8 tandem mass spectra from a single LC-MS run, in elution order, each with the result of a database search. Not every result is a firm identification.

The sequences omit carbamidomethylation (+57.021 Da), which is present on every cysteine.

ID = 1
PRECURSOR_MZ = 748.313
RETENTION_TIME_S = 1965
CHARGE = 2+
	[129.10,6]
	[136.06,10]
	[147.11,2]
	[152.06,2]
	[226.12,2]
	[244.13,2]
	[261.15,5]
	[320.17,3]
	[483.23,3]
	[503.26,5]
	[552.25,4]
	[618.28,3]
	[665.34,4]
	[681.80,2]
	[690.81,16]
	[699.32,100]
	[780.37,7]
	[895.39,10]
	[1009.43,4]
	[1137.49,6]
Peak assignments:
* 129.10 = y1-H2O
* 147.11 = y1
* 244.13 = y2-NH3
* 261.15 = y2
* 320.17 = b2
* 483.23 = b3
* 503.26 = y4
* 552.25 = b4-H3PO4
* 618.28 = y5
* 665.34 = b5-H3PO4
* 699.32 = p-H3PO4++
* 780.37 = b6-H3PO4
* 895.39 = b7-H3PO4
* 1009.43 = b8-H3PO4
* 1137.49 = b9-H3PO4
Peptide call: RYYS(+79.97)IDDNQNK
Reliability: 99%
Modifications: phosphorylation on S4
Elemental formula: C60H91N18O25P
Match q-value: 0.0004
Protein: Nuclear receptor coactivator 7 (NCOA7, Q8NI08)

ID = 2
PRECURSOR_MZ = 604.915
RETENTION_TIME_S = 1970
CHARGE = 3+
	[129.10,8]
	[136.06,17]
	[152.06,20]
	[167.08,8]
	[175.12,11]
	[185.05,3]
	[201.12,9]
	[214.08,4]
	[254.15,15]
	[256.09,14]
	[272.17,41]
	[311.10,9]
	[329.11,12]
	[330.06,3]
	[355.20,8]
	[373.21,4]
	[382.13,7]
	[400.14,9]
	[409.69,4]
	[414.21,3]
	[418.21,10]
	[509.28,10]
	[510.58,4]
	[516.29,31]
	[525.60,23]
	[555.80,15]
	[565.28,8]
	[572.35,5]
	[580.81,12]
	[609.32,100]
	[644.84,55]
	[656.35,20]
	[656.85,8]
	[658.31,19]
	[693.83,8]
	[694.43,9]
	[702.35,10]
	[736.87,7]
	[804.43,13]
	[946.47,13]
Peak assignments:
* 175.12 = y1
* 214.08 = b3-H3PO4
* 272.17 = y2
* 329.11 = b4-H3PO4
* 400.14 = b5-H3PO4
* 414.21 = GEAR internal
* 509.28 = y5-H3PO4
* 516.29 = y10-H3PO4++
* 565.28 = y10++
* 580.81 = y11-H3PO4++
* 609.32 = y12-H3PO4++
* 644.84 = y13-H3PO4++
* 658.31 = y12++
* 693.83 = y13++
* 702.35 = y14-H3PO4++
* 804.43 = y8-H3PO4
Peptide call: S(+79.97)GSDAGEARPPTPAS(+79.97)PR
Reliability: 50%
Next best: SGS(+79.97)DAGEARPPTPAS(+79.97)PR, probability 40%
Protein: Signal-induced proliferation-associated protein 1 (SIPA1, Q96FS4)

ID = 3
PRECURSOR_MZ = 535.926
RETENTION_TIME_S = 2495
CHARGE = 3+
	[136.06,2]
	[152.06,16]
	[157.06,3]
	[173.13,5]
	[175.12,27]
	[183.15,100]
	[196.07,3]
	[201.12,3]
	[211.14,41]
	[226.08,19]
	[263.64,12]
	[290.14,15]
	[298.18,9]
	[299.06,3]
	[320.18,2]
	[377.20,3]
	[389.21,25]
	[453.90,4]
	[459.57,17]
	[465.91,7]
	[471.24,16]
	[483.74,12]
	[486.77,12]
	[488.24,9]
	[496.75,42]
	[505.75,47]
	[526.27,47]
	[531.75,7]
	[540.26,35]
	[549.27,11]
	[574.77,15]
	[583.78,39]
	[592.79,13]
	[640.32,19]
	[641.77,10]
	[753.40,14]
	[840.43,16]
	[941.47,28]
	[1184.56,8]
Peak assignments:
* 173.13 = IS-CO internal
* 175.12 = y1
* 183.15 = a2
* 201.12 = IS internal
* 211.14 = b2
* 263.64 = y4++
* 290.14 = y2
* 298.18 = PIS internal
* 320.18 = y5++
* 377.20 = y6++
* 389.21 = y3
* 471.24 = y8++
* 505.75 = y9-H3PO4++
* 526.27 = y4
* 549.27 = y10-H3PO4++
* 592.79 = y11-H3PO4++
* 641.77 = y11++
* 753.40 = y6
* 840.43 = y7
* 941.47 = y8
* 1184.56 = y11-H3PO4
Peptide call: LPISSS(+79.97)TSNLHVDR
Reliability: 70%
Next best: LPISS(+79.97)STSNLHVDR, probability 25%
Protein: Tetratricopeptide repeat protein 7B (TTC7B, Q86TV6)

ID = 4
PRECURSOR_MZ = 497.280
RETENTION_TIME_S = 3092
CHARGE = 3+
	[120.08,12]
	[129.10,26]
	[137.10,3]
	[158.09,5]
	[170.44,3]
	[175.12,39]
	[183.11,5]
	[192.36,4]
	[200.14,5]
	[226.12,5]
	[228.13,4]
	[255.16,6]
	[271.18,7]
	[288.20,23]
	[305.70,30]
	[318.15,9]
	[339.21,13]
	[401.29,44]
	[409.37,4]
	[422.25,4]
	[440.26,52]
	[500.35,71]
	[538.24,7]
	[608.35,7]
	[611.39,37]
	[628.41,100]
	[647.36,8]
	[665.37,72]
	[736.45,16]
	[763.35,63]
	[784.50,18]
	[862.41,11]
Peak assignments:
* 158.09 = y1-NH3
* 175.12 = y1
* 200.14 = VQ-CO internal
* 226.12 = PAG internal
* 228.13 = VQ internal
* 271.18 = y2-NH3
* 288.20 = y2
* 318.15 = b5++
* 339.21 = b3-H3PO4
* 401.29 = y3
* 440.26 = b4-H3PO4
* 500.35 = y4
* 538.24 = b4
* 608.35 = b6-H3PO4
* 611.39 = y5-NH3
* 628.41 = y5
* 665.37 = b7-H3PO4
* 763.35 = b7
* 784.50 = y7
* 862.41 = b8
Peptide call: RLS(+79.97)TPAGVQVILR
Reliability: 60%
Next best: RLST(+79.97)PAGVQVILR, probability 40%
Protein: Large ribosomal subunit protein bL34m (MRPL34, Q9BQ48)

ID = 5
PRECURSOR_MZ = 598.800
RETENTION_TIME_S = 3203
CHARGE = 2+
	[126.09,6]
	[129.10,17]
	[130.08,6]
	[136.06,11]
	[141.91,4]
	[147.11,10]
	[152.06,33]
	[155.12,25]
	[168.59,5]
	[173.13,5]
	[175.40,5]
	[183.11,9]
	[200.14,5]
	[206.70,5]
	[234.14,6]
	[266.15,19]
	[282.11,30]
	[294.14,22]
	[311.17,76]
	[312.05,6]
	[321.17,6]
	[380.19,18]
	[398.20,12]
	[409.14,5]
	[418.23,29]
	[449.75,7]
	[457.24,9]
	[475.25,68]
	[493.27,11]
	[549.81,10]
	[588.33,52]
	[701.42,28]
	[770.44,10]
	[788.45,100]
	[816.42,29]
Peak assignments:
* 129.10 = y1-H2O
* 130.08 = y1-NH3
* 147.11 = y1
* 183.11 = b2-H3PO4
* 234.14 = y2
* 311.17 = b3-H3PO4
* 321.17 = y3
* 398.20 = b4-H3PO4
* 409.14 = b3
* 418.23 = y4
* 449.75 = y9-H2O++
* 457.24 = y5-H2O
* 475.25 = y5
* 549.81 = p-H3PO4++
* 588.33 = y6
* 701.42 = y7
* 770.44 = y8-H2O
* 788.45 = y8
Peptide call: S(+79.97)LQSLLGPSSK
Reliability: 99%
Modifications: phosphorylation on S1
Elemental formula: C48H86N13O20P
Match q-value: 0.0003
Protein: Coronin-7 (CORO7, P57737)

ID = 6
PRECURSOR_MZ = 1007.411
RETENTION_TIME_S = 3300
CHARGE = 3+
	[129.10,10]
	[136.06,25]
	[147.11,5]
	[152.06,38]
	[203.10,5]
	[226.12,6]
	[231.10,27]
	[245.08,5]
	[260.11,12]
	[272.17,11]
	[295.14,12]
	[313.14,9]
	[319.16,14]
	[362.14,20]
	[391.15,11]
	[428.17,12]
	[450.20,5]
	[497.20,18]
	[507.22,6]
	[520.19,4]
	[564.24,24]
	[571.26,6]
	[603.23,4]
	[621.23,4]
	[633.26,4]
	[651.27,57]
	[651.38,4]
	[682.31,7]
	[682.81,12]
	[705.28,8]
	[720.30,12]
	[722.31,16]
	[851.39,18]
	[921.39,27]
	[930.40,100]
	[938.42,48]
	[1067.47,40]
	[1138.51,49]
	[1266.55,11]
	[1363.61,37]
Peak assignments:
* 129.10 = y1-H2O
* 147.11 = y1
* 203.10 = a2
* 226.12 = PGA internal
* 231.10 = b2
* 245.08 = DE internal
* 260.11 = MQ internal
* 319.16 = y3
* 362.14 = b3
* 391.15 = MMQ internal
* 428.17 = PSQD internal
* 450.20 = y4
* 507.22 = y5
* 564.24 = y6
* 603.23 = b5-H2O
* 621.23 = b5
* 633.26 = y7-H2O
* 651.27 = y7
* 682.31 = y15++
* 720.30 = b6
* 851.39 = y9
* 921.39 = y10-NH3
* 930.40 = y20-H3PO4++
* 938.42 = y10
* 1067.47 = y11
* 1138.51 = y12
* 1266.55 = y14
* 1363.61 = y15
Peptide call: TEMMQVDEVPSQDS(+79.97)PGAAESSISGGMGDK
Reliability: 65%
Next best: TEMMQVDEVPS(+79.97)QDSPGAAESSISGGMGDK, probability 35%
Protein: Zinc finger and BTB domain-containing protein 16 (ZBTB16, Q05516)

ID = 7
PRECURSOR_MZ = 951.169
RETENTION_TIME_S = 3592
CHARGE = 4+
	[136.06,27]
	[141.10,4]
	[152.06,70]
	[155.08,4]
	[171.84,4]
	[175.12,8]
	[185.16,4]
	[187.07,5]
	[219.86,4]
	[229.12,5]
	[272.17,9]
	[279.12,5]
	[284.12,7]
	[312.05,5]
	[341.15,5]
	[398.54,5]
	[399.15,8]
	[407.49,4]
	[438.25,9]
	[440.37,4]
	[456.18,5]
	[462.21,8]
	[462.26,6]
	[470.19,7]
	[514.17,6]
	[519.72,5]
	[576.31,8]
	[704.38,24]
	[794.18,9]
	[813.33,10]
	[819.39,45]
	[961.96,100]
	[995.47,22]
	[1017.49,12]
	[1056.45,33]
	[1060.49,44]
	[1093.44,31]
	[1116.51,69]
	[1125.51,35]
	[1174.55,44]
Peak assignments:
* 175.12 = y1
* 187.07 = b2
* 284.12 = b3
* 341.15 = b4
* 399.15 = DPGE internal
* 456.18 = PEND internal
* 462.26 = y4
* 470.19 = b5
* 514.17 = PGEDD internal
* 576.31 = y5
* 704.38 = y6
* 813.33 = b8
* 819.39 = y7
* 961.96 = y17++
* 1017.49 = y18-H2O++
* 1125.51 = y20-H3PO4++
Peptide call: ADPGEDDLGGTVDIVES(+79.97)EPENDHGVELLDQNSSIR
Reliability: 85%
Next best: another sequence or form, probability 15%
Modifications: phosphorylation on S17
Elemental formula: C153H242N43O68P

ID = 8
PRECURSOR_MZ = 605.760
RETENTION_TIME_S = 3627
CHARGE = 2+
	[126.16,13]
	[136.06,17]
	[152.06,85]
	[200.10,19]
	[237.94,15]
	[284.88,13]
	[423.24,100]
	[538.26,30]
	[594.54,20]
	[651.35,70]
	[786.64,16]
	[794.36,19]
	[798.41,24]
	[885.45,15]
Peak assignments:
* 423.24 = y3
* 538.26 = y4
* 651.35 = y5
* 798.41 = y6
* 885.45 = y7
Peptide call: GS(+79.97)TSFLDTRF
Reliability: 75%
Next best: GST(+79.97)SFLDTRF, probability 20%
Protein: Carabin (TBC1D10C, Q8IV04)

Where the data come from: The sample derives from Homo sapiens. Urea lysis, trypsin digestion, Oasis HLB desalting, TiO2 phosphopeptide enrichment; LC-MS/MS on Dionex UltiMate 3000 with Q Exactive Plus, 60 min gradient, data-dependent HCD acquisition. Sample conditions: material: cancer cell line. The sample was digested using trypsin. Spectra from Q Exactive Plus.